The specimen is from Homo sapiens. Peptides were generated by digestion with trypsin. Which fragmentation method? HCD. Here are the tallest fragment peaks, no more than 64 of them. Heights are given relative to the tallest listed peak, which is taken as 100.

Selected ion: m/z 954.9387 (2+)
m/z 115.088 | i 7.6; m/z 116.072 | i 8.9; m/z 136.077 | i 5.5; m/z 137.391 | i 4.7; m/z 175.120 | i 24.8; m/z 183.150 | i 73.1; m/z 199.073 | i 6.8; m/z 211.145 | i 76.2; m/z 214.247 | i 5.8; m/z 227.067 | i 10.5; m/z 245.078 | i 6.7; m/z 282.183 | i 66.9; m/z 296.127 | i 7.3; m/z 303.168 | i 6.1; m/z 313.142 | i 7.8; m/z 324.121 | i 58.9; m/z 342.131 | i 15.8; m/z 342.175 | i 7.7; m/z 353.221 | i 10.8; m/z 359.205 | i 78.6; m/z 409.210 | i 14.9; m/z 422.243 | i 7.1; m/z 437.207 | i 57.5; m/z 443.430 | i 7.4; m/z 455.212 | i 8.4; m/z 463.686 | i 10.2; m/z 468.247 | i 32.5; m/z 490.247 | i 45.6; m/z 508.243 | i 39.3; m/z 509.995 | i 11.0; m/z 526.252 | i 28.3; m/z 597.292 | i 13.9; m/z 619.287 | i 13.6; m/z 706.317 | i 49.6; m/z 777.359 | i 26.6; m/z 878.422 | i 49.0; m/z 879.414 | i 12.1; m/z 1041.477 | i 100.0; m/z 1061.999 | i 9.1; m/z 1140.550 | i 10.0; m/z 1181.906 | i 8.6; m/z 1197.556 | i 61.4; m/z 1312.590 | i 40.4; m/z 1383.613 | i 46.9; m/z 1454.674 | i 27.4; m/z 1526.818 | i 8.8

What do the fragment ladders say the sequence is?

With m/z 954.9387 and charge 2+, the precursor has a neutral mass of 1907.863 Da.

y series, reading in from the C-terminus, initial value water plus a proton (19.018):
y1 175.120: +156.102 = R
y3 359.205: +184.085 = possibly P + S (order not shown)
y4 490.247: +131.042 = M
y5 619.287: +129.040 = possibly E
y6 706.317: +87.030 = S
y7 777.359: +71.042 = A
y9 1041.477: +264.118 = possibly T + Y (order not shown)
y10 1140.550: +99.073 = V
y11 1197.556: +57.006 = G
y12 1312.590: +115.034 = D
y13 1383.613: +71.023 = A
Final y -> MH+: 525.26 = a gap (residues unknown)

b ladder as read from the N-terminus, with a proton (1.007) as the base:
b2 245.078: +244.071 = possibly D + E, or M(+15.99) + P (order not shown)
b3 342.131: +97.053 = P
b4 455.212: +113.081 = L/I
b5 526.252: +71.040 = A
b6 597.292: +71.040 = A

Together the steps give [244.071]PLAADGV[264.118]AS[129.040]M[184.085]R, with each open stretch written as its mass. Any L could be I.

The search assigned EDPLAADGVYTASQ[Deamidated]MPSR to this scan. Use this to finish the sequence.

ED weighs 244.070, for the gap of 244.071.
YT weighs 264.111, for the gap of 264.118.
Q[Deamidated] weighs 129.043, for the gap of 129.040.
PS weighs 184.085, for the gap of 184.085.
Peptide mass: 1907.857 Da (calculated).

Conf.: 99%
Peak assignments:
immonium Y: 136.077
y(1): 175.120
internal-PL-CO: 183.150
internal-PL: 211.145
b(2)-H2O: 227.067
b(2): 245.078
internal-PLA: 282.183
b(3)-H2O: 324.121
b(3): 342.131
y(3)-NH3: 342.175
internal-PLAA: 353.221
y(3): 359.205
b(4)-H2O: 437.207
b(4): 455.212
internal-PLAAD: 468.247
y(4): 490.247
b(5)-H2O: 508.243
b(5): 526.252
b(6): 597.292
y(5): 619.287
y(6): 706.317
y(7): 777.359
y(9): 1041.477
y(10): 1140.550
y(11): 1197.556
y(12): 1312.590
y(13): 1383.613
y(14): 1454.674